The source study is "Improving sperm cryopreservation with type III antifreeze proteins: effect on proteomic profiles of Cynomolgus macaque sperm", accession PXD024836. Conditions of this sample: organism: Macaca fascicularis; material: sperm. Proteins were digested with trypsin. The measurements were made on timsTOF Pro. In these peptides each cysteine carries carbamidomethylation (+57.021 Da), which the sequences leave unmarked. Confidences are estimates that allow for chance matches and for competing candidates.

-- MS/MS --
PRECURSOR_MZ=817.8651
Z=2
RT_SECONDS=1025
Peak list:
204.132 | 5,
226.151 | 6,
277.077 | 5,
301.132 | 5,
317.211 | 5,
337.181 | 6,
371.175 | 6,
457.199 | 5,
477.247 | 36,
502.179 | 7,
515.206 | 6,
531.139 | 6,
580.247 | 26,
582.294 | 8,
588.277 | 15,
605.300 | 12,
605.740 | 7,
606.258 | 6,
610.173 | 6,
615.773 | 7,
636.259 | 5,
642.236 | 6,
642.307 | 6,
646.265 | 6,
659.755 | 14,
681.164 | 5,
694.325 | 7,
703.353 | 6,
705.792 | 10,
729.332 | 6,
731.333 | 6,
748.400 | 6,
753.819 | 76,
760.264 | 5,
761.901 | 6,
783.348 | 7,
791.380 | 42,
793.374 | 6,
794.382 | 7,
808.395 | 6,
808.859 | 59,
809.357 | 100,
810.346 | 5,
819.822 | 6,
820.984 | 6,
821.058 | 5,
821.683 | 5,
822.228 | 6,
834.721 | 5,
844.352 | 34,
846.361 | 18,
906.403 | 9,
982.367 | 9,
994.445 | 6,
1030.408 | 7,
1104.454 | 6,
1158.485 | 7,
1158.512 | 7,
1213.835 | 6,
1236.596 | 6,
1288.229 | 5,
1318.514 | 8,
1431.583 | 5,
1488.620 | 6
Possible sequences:
1) KPQCQSDWQCLGK, confident
Mass error: -11.3 ppm | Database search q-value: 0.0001 | Observed mass: 1633.716 Da | Cleavage: one end was not made by the enzyme | Order taken from the database: Q3-S6
Fragment matches: 204.132 y2, 226.151 b2, 317.211 y3, 337.181 b3-NH3, 477.247 y4, 588.277 y5-NH3, 605.300 y5, 659.755 b10^2, 729.332 b6, 753.819 y12^2, 791.380 y6, 808.859 p-H2O^2, 809.357 p-NH3^2, 844.352 b7, 906.403 y7, 1104.454 y9-NH3, 1158.485 b9, 1318.514 b10, 1431.583 b11, 1488.620 b12